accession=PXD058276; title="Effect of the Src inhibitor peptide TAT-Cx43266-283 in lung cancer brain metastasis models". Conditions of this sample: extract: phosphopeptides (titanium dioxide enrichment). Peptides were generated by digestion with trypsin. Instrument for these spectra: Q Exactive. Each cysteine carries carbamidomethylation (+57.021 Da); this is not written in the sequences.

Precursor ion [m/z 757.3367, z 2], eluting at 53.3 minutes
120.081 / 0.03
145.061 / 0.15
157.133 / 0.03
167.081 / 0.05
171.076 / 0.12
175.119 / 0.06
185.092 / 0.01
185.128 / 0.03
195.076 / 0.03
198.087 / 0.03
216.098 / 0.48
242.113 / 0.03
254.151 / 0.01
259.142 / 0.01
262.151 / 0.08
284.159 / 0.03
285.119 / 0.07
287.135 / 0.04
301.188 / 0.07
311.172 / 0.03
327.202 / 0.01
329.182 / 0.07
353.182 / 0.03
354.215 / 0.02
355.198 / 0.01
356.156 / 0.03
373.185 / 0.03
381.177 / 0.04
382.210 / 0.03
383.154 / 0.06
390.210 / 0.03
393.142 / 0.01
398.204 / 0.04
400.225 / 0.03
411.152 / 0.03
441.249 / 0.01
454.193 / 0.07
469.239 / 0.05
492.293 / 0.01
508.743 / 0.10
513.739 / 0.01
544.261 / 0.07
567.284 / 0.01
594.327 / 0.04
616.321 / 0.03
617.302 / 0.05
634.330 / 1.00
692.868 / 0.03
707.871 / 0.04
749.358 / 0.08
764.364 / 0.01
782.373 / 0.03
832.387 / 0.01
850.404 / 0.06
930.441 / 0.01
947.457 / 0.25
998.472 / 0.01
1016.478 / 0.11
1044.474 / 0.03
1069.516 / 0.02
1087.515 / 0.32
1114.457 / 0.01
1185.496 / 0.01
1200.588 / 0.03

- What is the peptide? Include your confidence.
  SGALAS(+79.97)PTDPFQSR (confidence 99%)

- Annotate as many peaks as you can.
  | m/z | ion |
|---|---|
| 120.08 | F immonium |
| 145.06 | b2 |
| 157.13 | int AL-CO |
| 175.12 | y1 |
| 185.13 | int AL |
| 198.09 | b3-H2O |
| 216.10 | b3 |
| 262.15 | y2 |
| 301.19 | a4 |
| 311.17 | b4-H2O |
| 329.18 | b4 |
| 373.19 | y3-NH3 |
| 382.21 | b5-H2O |
| 390.21 | y3 |
| 469.24 | b6-H3PO4 |
| 508.74 | y9-H3PO4++ |
| 544.26 | y10-H3PO4++ |
| 616.32 | y5-H2O |
| 617.30 | y5-NH3 |
| 634.33 | y5 |
| 749.36 | y6 |
| 782.37 | b9-H3PO4 |
| 832.39 | y7-H2O |
| 850.40 | y7 |
| 947.46 | y8 |
| 1016.48 | y9-H3PO4 |
| 1087.52 | y10-H3PO4 |
| 1114.46 | y9 |
| 1185.50 | y10 |

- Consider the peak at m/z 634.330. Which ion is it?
  The signal at m/z 634.330 corresponds to y5, namely the last 5 residues (PFQSR), charge 1+.